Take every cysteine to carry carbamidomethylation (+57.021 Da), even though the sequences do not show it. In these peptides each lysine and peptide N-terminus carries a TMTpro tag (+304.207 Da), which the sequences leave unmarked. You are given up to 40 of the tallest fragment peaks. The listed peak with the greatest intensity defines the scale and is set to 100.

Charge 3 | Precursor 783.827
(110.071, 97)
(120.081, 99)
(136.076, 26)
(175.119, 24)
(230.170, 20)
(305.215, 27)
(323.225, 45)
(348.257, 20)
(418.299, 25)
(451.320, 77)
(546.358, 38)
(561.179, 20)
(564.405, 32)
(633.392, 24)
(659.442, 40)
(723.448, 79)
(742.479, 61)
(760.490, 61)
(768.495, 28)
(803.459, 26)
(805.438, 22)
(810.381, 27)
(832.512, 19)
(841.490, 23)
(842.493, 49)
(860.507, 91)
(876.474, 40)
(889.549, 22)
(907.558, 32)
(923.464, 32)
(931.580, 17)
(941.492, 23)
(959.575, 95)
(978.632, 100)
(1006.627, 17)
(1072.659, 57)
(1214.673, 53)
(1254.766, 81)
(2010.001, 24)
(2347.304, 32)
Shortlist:
1. LPAHHVIVTVPLGFLK (near certain)
Modified residues: only the fixed ones
Chemical formula: C101[13C]14H187N23[15N]4O24
Theoretical neutral mass: 2348.4593 Da
Bond coverage: 9 of 15
Protein: Polyamine oxidase (Paox, A0A8I6AEP5)
Neutral mass: 2348.459 Da
Order not fixed by the main ion series: P2-H4, V8-V10, P11-L12, G13-F14
Explained peaks:
451.320 → y(1) +K
564.405 → y(2) +L
768.495 → y(4) +GF
978.632 → y(6) +PL
418.299 → b(1) +L
723.448 → b(4) +PAH
860.507 → b(5) +H
959.575 → b(6) +V
1072.659 → b(7) +I
842.493 → b(5)-18
1254.766 → b(9)-18
832.512 → a(5)
931.580 → a(6)
110.071 → immonium H
120.081 → immonium F
305.215 → whole tag

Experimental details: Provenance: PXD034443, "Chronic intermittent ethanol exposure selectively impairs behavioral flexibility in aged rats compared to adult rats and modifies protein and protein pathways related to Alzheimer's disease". Species of origin: Rattus norvegicus. Experimental condition: material: hippocampus; time: aged (70 weeks old at start); tmt mix: ethanol gavage and water gavage rats; fraction: 4. Proteolysis was carried out with trypsin. MS used: Q Exactive HF.